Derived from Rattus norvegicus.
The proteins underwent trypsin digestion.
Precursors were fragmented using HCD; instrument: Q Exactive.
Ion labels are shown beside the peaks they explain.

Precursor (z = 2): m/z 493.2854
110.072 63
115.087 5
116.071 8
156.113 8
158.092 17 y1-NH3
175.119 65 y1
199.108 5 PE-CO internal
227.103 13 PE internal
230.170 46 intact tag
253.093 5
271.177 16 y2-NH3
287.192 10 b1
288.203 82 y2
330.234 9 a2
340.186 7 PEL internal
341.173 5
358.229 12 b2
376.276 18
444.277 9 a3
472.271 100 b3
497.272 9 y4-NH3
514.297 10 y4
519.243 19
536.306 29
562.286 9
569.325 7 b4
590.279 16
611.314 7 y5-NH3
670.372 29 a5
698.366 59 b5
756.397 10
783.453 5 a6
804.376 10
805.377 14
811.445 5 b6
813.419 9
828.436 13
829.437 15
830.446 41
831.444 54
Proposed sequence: [+229.1629]-GANPELR (prob. 99%)
PTMs: a TMT 6/10/11-plex tag on the N-terminus | Error: +0.7 ppm | Bonds covered: 6 of 6 | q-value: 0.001 | Protein: Euchromatic histone lysine methyltransferase 2 (Ehmt2, A0ABK0L391) | Residues: 1048-1054 | Observed mass: 984.556 Da